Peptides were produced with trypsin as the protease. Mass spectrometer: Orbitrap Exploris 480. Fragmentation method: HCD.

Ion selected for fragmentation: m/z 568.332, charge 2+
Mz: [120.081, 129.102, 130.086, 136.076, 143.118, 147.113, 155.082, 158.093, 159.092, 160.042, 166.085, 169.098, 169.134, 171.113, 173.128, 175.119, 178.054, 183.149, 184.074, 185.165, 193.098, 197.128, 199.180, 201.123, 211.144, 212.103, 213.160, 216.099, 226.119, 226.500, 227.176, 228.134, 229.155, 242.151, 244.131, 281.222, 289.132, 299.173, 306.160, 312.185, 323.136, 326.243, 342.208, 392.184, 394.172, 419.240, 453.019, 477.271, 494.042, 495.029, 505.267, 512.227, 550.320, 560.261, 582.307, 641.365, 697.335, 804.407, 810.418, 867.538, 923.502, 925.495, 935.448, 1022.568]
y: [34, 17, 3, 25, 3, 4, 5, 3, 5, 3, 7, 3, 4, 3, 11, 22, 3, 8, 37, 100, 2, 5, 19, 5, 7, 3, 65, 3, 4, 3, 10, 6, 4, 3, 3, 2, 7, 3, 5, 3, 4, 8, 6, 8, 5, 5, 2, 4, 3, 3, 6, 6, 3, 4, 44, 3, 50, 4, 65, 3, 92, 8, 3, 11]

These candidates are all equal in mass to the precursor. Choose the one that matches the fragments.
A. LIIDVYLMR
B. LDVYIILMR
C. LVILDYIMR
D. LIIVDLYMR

Candidate C, LVILDYIMR. The b and y ions that match come to 6 for A, 4 for B, 10 for C and 6 for D.

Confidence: secure, 99%
Fragment assignments:
175.12 → y1
306.16 → y2
419.24 → y3
582.31 → y4
697.34 → y5
810.42 → y6
923.50 → y7
1022.57 → y8
213.16 → b2
326.24 → b3
158.09 → y1-NH3
289.13 → y2-NH3
185.17 → a2
199.18 → int. IL-CO
227.18 → int. IL
392.18 → int. LDY
505.27 → int. ILDY
136.08 → Imm-Y